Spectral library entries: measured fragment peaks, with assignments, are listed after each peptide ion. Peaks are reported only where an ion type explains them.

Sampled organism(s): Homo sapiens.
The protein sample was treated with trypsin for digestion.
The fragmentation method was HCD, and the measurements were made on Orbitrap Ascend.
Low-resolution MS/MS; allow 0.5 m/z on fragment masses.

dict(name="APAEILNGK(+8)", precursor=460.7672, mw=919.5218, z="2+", peak_mz=[137.14,141.12,155.17,169.12,194.08,326.18,341.30,425.25,439.30,451.71,552.42,681.42,691.47,692.38,734.35,748.45,752.48,766.53,849.50], rel=[651,364,604,259,151,293,149,876,437,1000,236,439,133,227,101,95,803,104,108], ann=["y1-18","a2","y1","b2","y2-18","y3","y6(2+)","y8(2+)","y4","prec-18(2+)","y5","y6","b7-18","b7-17","y7-18","b8-18","y7","b8","y8"])
Est. probability: 99%

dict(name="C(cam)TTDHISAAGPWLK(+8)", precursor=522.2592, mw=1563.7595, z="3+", peak_mz=[137.07,155.02,159.03,234.05,262.11,268.18,408.11,454.36,478.29,544.27,551.39,597.29,608.44,615.21,679.39,702.85,750.53,837.59,1014.45], rel=[370,336,240,205,202,196,175,218,184,381,391,152,302,335,403,359,300,1000,152], ann=["y1-18","y1","W immonium","a2","b2","y2","b7(2+)","y3","b4","y10(2+)","y4","b5-18","y5","b5","y6","y13(2+)","y7","y8","b10"])
Est. probability: 99%

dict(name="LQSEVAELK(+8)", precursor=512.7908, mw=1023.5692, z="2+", peak_mz=[137.14,155.09,225.14,242.14,268.21,329.11,397.27,447.28,468.30,567.40,628.44,696.48,739.40,783.55,894.44,911.60], rel=[93,92,150,242,204,35,81,168,211,151,38,98,33,1000,206,122], ann=["y1-18","y1","b2-17","b2","y2","b3","y3","y8-18(2+)","y4","y5","b6","y6","b7-18","y7","y8-17","y8"])
Est. probability: 99%

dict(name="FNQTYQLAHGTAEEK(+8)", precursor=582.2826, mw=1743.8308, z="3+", peak_mz=[155.08,262.07,284.20,390.13,482.31,484.32,546.32,627.97,642.36,678.41,779.51,782.35,850.49,963.59,1091.62], rel=[384,504,256,398,338,261,371,1000,611,770,772,244,511,536,354], ann=["y1","b2","y2","b3 or y7(2+)","y9(2+)","y4","y10(2+)","y11(2+)","y6","y12(2+)","y7","b6","y8","y9","y10"])
Est. probability: 99%